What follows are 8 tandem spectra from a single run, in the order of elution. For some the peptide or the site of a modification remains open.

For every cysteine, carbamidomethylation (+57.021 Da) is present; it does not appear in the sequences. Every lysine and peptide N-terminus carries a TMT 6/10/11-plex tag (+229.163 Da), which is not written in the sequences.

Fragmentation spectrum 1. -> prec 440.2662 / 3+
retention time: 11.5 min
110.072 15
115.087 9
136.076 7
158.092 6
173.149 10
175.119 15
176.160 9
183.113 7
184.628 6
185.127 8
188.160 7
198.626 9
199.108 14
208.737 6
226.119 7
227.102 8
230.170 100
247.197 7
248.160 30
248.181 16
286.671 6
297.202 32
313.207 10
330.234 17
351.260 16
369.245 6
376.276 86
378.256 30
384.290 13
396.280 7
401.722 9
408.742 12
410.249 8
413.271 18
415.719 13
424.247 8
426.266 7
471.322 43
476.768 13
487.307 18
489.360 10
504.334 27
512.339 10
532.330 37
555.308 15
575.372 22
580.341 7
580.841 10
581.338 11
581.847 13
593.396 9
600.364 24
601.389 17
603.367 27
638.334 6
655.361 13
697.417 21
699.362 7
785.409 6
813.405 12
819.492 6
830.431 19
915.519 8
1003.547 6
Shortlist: {"RGESGNIK": "90%"}
Peak identities: 230.170 [intact tag] | 286.671 [b3(2+)] | 376.276 [y1] | 415.719 [b6(2+)] | 426.266 [b2-NH3] | 489.360 [y2] | 555.308 [b3-NH3] | 699.362 [b5-NH3] | 813.405 [b6-NH3] | 830.431 [b6]

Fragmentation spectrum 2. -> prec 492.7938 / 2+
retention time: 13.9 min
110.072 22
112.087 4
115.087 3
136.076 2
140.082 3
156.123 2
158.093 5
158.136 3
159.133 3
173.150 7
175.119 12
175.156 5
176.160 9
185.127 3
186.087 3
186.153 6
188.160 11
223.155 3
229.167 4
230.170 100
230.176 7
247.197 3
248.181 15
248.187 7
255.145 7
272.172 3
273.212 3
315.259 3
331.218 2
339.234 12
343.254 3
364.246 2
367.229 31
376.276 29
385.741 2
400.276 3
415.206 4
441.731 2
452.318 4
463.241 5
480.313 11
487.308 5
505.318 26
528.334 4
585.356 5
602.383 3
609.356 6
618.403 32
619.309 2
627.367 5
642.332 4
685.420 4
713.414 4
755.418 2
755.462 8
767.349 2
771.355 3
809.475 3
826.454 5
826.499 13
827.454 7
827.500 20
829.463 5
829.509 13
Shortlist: {"GLQGAGPR": "80%", "LGQGAGPR": "10%"}
The order of two neighbouring residues is in doubt.
Peak identities (best match): 112.087 [imm(R-NH3)] | 158.093 [y1-NH3] | 175.119 [y1] | 230.170 [intact tag] | 255.145 [y2-NH3] | 272.172 [y2] | 400.276 [b2] | 528.334 [b3] | 585.356 [b4] | 685.420 [a6] | 713.414 [b6]

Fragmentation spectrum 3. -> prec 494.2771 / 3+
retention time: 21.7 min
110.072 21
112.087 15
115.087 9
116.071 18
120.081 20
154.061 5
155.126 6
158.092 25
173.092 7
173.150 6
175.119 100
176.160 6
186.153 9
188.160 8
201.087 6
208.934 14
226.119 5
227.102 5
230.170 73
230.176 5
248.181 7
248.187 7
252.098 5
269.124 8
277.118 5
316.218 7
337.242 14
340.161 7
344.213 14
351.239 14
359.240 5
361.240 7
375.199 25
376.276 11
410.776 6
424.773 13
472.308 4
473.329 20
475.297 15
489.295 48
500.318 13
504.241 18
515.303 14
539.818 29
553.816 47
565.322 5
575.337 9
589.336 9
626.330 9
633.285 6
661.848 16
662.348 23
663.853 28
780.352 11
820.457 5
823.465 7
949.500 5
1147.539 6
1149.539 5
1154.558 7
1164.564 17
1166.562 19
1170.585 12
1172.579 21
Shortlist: {"NKFEEAER": "99%"}
Peak identities: 112.087 [imm(R-NH3)] | 120.081 [imm(F)] | 158.092 [y1-NH3] | 175.119 [y1] | 230.170 [intact tag] | 316.218 [a1] | 344.213 [b1] | 351.239 [b2(2+)] | 375.199 [y3] | 424.773 [b3(2+)] | 489.295 [b4(2+)] | 504.241 [y4] | 553.816 [b5(2+)] | 589.336 [b6(2+)] | 633.285 [y5] | 780.352 [y6]

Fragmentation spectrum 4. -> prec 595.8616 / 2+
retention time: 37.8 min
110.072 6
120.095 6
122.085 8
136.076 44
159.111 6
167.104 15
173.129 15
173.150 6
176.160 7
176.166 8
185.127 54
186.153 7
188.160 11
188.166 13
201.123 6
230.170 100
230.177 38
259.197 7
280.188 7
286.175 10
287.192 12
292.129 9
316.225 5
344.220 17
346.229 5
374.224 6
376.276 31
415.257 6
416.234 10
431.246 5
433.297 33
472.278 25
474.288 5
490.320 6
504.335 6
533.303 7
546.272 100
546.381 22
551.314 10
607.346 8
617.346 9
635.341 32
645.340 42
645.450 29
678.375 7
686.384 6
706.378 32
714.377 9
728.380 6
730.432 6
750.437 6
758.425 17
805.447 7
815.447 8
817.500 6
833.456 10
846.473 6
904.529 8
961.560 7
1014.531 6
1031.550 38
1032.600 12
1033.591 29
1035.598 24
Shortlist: {"GSGDVLGK": "99%"}
Peak identities: 230.170 [intact tag] | 259.197 [a1] | 287.192 [b1] | 346.229 [a2] | 374.224 [b2] | 376.276 [y1] | 431.246 [b3] | 433.297 [y2] | 546.272 [b4] | 546.381 [y3] | 617.346 [a5] | 645.340 [b5] | 645.450 [y4] | 730.432 [a6] | 758.425 [b6] | 815.447 [b7] | 817.500 [y6] | 904.529 [y7]

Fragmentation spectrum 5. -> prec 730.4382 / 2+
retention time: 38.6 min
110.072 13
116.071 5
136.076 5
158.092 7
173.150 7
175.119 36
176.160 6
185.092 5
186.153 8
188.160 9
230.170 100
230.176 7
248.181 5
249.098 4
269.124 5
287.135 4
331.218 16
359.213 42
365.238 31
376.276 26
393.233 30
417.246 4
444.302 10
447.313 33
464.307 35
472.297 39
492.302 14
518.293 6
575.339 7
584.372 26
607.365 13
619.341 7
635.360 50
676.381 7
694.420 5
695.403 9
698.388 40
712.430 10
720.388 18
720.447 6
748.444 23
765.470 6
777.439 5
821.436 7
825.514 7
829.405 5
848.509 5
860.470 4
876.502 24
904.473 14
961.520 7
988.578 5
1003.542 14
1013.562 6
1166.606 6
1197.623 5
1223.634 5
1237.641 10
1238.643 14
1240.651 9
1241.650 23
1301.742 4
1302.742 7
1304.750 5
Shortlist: {"ELYIQHAK": "99%"}
Peak identities: 110.072 [imm(H)] | 136.076 [imm(Y)] | 230.170 [intact tag] | 331.218 [a1] | 359.213 [b1] | 376.276 [y1] | 444.302 [a2] | 447.313 [y2] | 472.297 [b2] | 518.293 [internal LYIQ] | 584.372 [y3] | 607.365 [a3] | 635.360 [b3] | 694.420 [y4-H2O] | 695.403 [y4-NH3] | 712.430 [y4] | 720.447 [a4] | 748.444 [b4] | 825.514 [y5] | 848.509 [a5] | 876.502 [b5] | 988.578 [y6] | 1013.562 [b6]

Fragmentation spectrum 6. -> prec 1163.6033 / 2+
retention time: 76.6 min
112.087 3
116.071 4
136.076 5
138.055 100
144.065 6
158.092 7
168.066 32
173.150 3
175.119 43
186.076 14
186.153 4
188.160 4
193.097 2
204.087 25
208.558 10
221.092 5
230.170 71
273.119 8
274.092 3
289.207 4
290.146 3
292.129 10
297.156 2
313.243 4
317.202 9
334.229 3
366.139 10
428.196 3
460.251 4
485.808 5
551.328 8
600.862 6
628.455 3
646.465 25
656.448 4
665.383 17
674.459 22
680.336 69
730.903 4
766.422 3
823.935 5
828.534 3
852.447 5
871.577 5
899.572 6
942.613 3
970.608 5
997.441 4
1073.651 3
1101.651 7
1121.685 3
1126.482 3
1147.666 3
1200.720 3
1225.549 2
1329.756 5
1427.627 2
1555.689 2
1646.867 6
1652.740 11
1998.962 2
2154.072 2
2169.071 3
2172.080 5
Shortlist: {"SKPGAAMVEMADGYAVDR": "99%"}
Peak identities: 112.087 [imm(R-NH3)] | 136.076 [imm(Y)] | 158.092 [y1-NH3] | 175.119 [y1] | 193.097 [internal GY-CO] | 221.092 [internal GY] | 230.170 [intact tag] | 273.119 [y2-NH3] | 289.207 [a1] | 290.146 [y2] | 292.129 [internal GYA] | 297.156 [internal PGAA] | 317.202 [b1] | 428.196 [internal PGAAM] | 460.251 [y4] | 646.465 [a2] | 656.448 [b2-H2O] | 665.383 [b9(2+)] | 674.459 [b2] | 680.336 [y6] | 730.903 [b10(2+)] | 766.422 [b11(2+)] | 823.935 [b12(2+)] | 828.534 [b4] | 852.447 [b13(2+)] | 871.577 [a5] | 899.572 [b5] | 942.613 [a6] | 970.608 [b6] | 997.441 [y9] | 1073.651 [a7] | 1101.651 [b7] | 1126.482 [y10] | 1200.720 [b8] | 1225.549 [y11] | 1329.756 [b9] | 1427.627 [y13] | 1555.689 [y15] | 1646.867 [b12] | 1652.740 [y16]

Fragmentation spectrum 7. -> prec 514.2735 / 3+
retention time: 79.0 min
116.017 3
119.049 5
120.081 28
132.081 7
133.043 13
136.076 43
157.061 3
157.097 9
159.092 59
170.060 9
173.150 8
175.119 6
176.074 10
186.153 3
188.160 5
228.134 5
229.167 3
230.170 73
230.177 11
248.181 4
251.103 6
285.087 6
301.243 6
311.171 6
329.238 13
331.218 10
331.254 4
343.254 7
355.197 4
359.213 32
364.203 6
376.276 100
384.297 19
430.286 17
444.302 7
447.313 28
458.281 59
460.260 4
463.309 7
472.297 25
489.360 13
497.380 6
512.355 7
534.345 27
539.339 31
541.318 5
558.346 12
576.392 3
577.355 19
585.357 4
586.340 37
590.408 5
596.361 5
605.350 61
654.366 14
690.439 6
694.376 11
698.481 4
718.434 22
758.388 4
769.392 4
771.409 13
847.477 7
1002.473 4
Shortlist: {"ELNWDDYK": "99%"}
Peak identities: 136.076 [imm(Y)] | 159.092 [imm(W)] | 230.170 [intact tag] | 331.218 [a1] | 359.213 [b1] | 376.276 [y1] | 444.302 [a2] | 472.297 [b2] | 539.339 [y2] | 558.346 [a3] | 586.340 [b3] | 654.366 [y3] | 769.392 [y4] | 1002.473 [b6]

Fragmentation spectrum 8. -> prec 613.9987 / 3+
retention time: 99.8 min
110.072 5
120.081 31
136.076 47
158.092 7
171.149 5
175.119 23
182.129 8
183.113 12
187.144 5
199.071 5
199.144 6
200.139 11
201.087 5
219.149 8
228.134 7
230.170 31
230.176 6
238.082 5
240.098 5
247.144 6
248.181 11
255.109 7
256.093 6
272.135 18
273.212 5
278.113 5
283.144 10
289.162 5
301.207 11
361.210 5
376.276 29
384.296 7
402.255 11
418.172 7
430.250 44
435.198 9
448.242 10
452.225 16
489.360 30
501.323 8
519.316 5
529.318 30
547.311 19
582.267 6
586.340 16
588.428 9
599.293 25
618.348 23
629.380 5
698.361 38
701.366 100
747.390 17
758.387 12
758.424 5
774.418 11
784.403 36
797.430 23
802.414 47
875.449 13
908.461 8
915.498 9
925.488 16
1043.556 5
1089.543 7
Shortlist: {"AEVGDTIQVVFYNR": "99%"}
Peak identities: 120.081 [imm(F)] | 136.076 [imm(Y)] | 158.092 [y1-NH3] | 171.149 [internal VV-CO] | 175.119 [y1] | 199.144 [internal VV] | 200.139 [internal QV-CO] | 219.149 [internal VF-CO] | 228.134 [internal QV] | 230.170 [intact tag] | 247.144 [internal VF] | 272.135 [y2-NH3] | 273.212 [a1] | 278.113 [internal YN] | 289.162 [y2] | 301.207 [b1] | 402.255 [a2] | 430.250 [b2] | 435.198 [y3-NH3] | 452.225 [y3] | 501.323 [a3] | 529.318 [b3] | 582.267 [y4-NH3] | 586.340 [b4] | 599.293 [y4] | 698.361 [y5] | 701.366 [b5] | 774.418 [a6] | 784.403 [b6-H2O] | 797.430 [y6] | 802.414 [b6] | 908.461 [y7-NH3] | 915.498 [b7] | 925.488 [y7] | 1043.556 [b8]

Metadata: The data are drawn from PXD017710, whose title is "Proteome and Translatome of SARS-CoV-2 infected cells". Sample from Homo sapiens. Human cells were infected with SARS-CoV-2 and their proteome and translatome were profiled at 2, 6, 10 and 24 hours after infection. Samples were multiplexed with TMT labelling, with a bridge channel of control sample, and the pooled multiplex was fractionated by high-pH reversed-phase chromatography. Proteins were proteolysed with trypsin. Spectra from Q Exactive HF, fragmentation method HCD.